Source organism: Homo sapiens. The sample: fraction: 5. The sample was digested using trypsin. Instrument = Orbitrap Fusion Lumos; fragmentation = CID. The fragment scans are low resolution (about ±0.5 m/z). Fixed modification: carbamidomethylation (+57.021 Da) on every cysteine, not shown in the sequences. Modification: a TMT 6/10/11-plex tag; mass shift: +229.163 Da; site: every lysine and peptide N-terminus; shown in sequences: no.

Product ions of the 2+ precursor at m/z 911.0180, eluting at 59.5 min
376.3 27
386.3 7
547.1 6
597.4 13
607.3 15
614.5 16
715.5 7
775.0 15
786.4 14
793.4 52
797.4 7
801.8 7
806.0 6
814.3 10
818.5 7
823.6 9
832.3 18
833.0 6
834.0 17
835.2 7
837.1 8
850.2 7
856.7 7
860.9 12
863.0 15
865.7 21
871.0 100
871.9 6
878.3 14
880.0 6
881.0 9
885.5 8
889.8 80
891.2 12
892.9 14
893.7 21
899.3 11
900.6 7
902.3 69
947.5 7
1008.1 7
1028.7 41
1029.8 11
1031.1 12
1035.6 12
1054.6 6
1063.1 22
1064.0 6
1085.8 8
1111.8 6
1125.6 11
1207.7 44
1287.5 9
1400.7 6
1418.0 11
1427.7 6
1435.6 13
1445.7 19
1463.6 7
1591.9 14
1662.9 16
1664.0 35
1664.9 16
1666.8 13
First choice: RVETALESCGLK
Estimated confidence: 99%
Monoisotopic mass: 1820.0232 Da
Precursor error: -0.9 ppm
Matched intensity: 35%
From protein: 1-phosphatidylinositol 4,5-bisphosphate phosphodiesterase beta-3 (PLCB3, Q01970)
Protein positions: 185-196
Residues the ladder does not order: V2-E3, S8-L11
Fragment ions: y1 376.3 | b1 386.3 | b3-NH3 597.4 | b3 614.5 | b4 715.5 | b5 786.4 | y5 793.4 | b6 899.3 | p-H2O²⁺ 902.3 | b7 1028.7 | b7 iso1 1029.8 | y7 1035.6 | y9 1207.7 | b11-H2O 1427.7 | y11 1435.6 | b11 1445.7